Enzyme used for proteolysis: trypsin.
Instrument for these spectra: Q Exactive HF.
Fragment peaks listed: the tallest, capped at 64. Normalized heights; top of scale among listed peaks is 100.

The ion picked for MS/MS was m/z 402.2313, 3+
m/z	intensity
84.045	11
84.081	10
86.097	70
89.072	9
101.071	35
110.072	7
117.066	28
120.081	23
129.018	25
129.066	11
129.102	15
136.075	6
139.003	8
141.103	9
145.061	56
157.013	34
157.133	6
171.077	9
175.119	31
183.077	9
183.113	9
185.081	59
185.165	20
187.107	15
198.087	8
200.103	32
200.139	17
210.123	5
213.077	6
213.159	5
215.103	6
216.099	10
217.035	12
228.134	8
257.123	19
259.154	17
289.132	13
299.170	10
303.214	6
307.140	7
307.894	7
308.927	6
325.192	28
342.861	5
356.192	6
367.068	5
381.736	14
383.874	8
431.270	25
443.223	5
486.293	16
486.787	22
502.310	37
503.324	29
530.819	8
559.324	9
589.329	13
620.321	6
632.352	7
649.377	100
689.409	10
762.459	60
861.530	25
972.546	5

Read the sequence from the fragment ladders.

Neutral mass 1203.672 Da (precursor m/z 402.2313, 3+).

Starting from water plus a proton (19.018), the y series reads from the C-terminus:
y1 175.119: +156.101 = R
y2 303.214: +128.095 = K
y3 431.270: +128.056 = Q
y4 502.310: +71.040 = A
y5 649.377: +147.067 = F
y6 762.459: +113.082 = L/I
y7 861.530: +99.071 = V
Gap between the last y ion and the whole peptide (MH+): 343.15 = a stretch of undetermined residues

b series, N-terminal residue first, counted from a proton (1.007):
b2 145.061: +144.054 = perhaps G + S (order unknown)
b3 216.099: +71.038 = A
b5 443.223: +227.124 = perhaps A + R, or L/I + N, or Q + V (order unknown)

b 216.099 plus y 861.530 differs from the neutral mass plus two protons by 128.06 = Q

From these steps alone: <gap 144.054>AQVLFAQKR. L = Leu or Ile.

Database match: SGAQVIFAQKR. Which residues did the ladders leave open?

Gap 144.054 -> SG (144.053)
Its calculated mass is 1203.672 Da, and the precursor gives 1203.672.

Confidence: 99%
Peaks accounted for: y_1 (175.119); y_2 (303.214); y_3 (431.270); y_4 (502.310); y_5 (649.377); y_5++ (325.192); y_6 (762.459); y_6++ (381.736); y_7 (861.530); y_9++ (530.819); y_10++ (559.324); b_2 (145.061); b_3 (216.099); b_5 (443.223); y_5-NH3 (632.352); y_8-NH3 (972.546); y_8-NH3++ (486.787); b_3-H2O (198.087); a_2 (117.066); internal GA (129.066); internal VI-CO (185.165); internal AQ (200.103); internal QV-CO (200.139); internal VI (213.159); internal QV (228.134); internal GAQ (257.123); internal AQV (299.170); internal GAQV (356.192); imm(Q-NH3) (84.045); imm(K-NH3) (84.081); imm(L/I) (86.097); imm(Q) (101.071); imm(F) (120.081)